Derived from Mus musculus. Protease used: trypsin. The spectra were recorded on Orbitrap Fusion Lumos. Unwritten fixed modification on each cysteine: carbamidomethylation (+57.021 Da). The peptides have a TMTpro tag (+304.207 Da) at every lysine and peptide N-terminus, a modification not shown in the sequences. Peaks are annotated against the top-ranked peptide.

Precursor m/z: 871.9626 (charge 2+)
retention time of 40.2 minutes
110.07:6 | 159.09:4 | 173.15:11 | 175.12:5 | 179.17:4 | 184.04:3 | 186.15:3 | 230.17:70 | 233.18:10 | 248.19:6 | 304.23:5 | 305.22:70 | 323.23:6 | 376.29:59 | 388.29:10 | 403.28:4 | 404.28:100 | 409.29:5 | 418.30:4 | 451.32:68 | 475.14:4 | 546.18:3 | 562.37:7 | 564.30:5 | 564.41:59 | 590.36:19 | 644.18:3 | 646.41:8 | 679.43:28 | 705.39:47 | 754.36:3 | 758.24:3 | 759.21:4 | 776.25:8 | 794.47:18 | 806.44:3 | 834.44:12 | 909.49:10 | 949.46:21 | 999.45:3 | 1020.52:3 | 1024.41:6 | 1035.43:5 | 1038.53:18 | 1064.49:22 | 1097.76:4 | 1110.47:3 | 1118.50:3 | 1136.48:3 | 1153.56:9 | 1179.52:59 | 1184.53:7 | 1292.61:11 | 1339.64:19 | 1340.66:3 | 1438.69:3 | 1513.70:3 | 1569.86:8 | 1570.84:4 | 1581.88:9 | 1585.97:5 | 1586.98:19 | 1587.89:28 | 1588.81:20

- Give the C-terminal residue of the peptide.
  Residue: lysine (K).

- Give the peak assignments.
  immonium W	159.09
intact tag	305.22
a1	376.29
b1	404.28
y1	451.32
int. DEDD	475.14
int. WDED	546.18
a2	562.37
y2	564.41
b2	590.36
y3	679.43
b3	705.39
y4	794.47
a4	806.44
b4	834.44
y5	909.49
b5	949.46
y6-H2O	1020.52
y6	1038.53
b6	1064.49
y7	1153.56
b7	1179.52
b8	1292.61
y8	1339.64

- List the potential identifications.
  VWDEDDDIK, 99%